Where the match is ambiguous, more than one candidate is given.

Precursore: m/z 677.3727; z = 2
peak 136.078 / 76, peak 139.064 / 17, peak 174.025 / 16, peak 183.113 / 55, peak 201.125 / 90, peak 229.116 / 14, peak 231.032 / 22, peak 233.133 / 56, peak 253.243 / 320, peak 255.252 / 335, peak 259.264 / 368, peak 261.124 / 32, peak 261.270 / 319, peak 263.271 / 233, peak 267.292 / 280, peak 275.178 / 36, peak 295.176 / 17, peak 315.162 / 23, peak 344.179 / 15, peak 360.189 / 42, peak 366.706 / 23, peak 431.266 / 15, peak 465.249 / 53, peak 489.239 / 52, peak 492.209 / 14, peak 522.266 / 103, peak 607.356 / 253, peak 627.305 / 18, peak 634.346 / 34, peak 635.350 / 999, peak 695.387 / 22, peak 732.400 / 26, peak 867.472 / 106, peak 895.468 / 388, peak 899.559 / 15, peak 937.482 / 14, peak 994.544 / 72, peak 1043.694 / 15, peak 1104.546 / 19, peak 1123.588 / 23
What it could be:
* (tmtpro)-C(cam)GLPYVEVL [very high]
Modifications: a TMTpro tag on the N-terminus and carbamidomethylation on C1
Molecular formula: C56[13C]7H101N11[15N]2O17S
Matched intensity: 47%
Bonds covered: 7 of 8
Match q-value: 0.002
Source protein: Amidophosphoribosyltransferase (Ppat, A0A061IN58)
Organism: Cricetulus griseus
Fragment ions: {"136.078": "immonium Y", "261.124": "PY internal", "465.249": "b1", "489.239": "PYVE internal", "522.266": "b2", "607.356": "a3", "635.350": "b3", "732.400": "b4", "867.472": "a5", "895.468": "b5", "994.544": "b6", "1123.588": "b7"}

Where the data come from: This sample is of Cricetulus griseus origin. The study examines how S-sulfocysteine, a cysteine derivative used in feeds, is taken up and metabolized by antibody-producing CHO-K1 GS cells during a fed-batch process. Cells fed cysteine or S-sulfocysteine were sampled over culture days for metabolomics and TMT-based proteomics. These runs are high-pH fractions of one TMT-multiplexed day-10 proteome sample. Sample conditions: run type: fraction series; strain: CHO-K1 GS; material: cells; extract: tryptic peptides, high pH reversed-phase fraction; fraction: fraction 2. Enzyme used for proteolysis: trypsin. The instrument used was timsTOF Pro.